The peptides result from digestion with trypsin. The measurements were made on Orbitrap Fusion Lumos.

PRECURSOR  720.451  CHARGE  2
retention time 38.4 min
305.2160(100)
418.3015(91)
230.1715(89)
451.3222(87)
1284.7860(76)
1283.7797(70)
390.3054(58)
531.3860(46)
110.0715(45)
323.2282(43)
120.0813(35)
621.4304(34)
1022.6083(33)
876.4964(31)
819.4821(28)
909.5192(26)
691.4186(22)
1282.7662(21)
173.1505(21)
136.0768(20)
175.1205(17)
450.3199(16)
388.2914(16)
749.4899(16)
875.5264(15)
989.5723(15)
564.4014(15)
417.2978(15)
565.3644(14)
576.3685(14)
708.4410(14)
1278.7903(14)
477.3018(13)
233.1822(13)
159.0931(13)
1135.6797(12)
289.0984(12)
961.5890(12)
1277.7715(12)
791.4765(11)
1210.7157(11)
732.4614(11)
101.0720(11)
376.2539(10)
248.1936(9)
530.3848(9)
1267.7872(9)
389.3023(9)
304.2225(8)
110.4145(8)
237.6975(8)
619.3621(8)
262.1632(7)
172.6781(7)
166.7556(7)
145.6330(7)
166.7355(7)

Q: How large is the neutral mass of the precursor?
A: Neutral mass: 1438.887 Da; formula: (m/z − 1.00728) × 2.

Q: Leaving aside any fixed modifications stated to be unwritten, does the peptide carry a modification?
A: Yes, specifically a TMTpro tag on the N-terminus, carbamidomethylation on C3 and a TMTpro tag on K7.

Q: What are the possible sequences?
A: [TMTpro]-ILC[Carbamidomethyl]QGLK[TMTpro] (0.98)

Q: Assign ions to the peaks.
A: immonium Q = 101.0720, tag ion = 305.2160, a1 = 390.3054, b1 = 418.3015, y1 = 451.3222, b2 = 531.3860, y2 = 564.4014, y3 = 621.4304, b3 = 691.4186, y4-NH3 = 732.4614, y4 = 749.4899, b4 = 819.4821, b5 = 876.4964, y5 = 909.5192, a6 = 961.5890, b6 = 989.5723, y6 = 1022.6083

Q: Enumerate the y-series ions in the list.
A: y1, y2, y3, y4, y5 and y6.

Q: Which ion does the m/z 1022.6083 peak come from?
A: Peak at m/z 1022.6083, assigned y6: the last 6 residues (LCQGLK), charge 1+.